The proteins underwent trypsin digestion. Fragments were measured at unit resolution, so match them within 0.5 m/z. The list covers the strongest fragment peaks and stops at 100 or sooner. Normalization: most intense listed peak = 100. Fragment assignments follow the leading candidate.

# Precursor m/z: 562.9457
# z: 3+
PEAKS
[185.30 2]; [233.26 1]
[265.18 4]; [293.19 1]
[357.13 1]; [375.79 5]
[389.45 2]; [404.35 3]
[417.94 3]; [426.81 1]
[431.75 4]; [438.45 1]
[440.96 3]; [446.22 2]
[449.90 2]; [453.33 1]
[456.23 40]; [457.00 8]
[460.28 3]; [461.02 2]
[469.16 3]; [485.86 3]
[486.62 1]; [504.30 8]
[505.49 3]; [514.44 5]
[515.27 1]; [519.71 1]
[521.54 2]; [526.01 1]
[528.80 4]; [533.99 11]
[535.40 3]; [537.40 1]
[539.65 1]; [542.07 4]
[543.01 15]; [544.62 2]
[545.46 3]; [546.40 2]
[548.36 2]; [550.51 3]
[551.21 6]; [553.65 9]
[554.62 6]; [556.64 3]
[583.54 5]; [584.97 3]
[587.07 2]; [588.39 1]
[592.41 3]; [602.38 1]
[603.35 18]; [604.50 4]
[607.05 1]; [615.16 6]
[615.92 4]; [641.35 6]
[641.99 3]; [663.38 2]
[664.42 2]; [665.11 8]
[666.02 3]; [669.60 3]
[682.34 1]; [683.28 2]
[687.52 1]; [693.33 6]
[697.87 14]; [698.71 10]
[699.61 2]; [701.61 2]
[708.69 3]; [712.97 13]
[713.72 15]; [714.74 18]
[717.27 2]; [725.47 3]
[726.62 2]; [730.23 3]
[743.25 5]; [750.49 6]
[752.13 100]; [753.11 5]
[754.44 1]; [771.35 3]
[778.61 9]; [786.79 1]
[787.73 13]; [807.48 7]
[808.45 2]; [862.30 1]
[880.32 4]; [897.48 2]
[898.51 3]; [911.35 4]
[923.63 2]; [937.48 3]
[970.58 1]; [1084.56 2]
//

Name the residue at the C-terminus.
K (lysine).

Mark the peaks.
y4: 504.30
y5 +V: 603.35
y6 +F: 750.49
y7 +G: 807.48
y7^2: 404.35
y8^2 +Y: 485.86
y13^2: 752.13
y14^2 +A: 787.73
b2 +LA: 185.30
b8: 880.32
b8^2: 440.96
b9 +G: 937.48
b10 +F: 1084.56
b10^2: 543.01
b11^2 +V: 592.41
y14-H2O^2: 778.61
b10-H2O^2: 533.99
y4+i: 505.49
y5+i: 604.50
y7+i: 808.45

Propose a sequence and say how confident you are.
LASDKSDYGFVDIEK (prob. 99%)

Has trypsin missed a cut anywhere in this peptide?
The number of missed sites is 1: after K5.